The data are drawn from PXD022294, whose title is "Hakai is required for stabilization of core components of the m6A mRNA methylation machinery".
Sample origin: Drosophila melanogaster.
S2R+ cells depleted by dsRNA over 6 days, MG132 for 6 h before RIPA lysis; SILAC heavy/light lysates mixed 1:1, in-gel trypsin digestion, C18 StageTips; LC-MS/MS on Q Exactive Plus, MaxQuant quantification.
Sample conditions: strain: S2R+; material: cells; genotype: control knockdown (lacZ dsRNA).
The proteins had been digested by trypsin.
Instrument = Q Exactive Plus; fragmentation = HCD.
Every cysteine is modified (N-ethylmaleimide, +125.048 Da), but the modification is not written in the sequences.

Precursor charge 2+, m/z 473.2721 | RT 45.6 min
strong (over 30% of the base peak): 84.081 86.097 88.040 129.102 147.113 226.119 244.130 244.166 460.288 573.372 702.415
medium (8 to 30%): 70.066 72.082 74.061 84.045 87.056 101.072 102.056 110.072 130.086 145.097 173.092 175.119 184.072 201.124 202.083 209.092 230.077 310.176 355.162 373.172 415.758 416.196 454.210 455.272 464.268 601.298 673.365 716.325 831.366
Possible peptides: {"DKEIATLR": 0.99}
Mods: none
Precursor error: +0.6 ppm
Share of listed intensity explained: 58%
Bonds covered: 5 of 7
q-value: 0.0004
Residues whose order the peaks leave open: A5-L7
Labelled peaks: [(175.119, "y_1"), (460.288, "y_4"), (573.372, "y_5"), (702.415, "y_6"), (415.758, "y_7(2+)"), (244.130, "b_2"), (373.172, "b_3"), (226.119, "b_2-H2O"), (355.162, "b_3-H2O"), (88.040, "a_1"), (464.268, "prec-H2O(2+)"), (145.097, "internal AT-CO"), (173.092, "internal AT"), (74.061, "T immonium"), (84.045, "E-H2O immonium"), (84.081, "K-NH3 immonium"), (86.097, "L/I immonium"), (102.056, "E immonium")]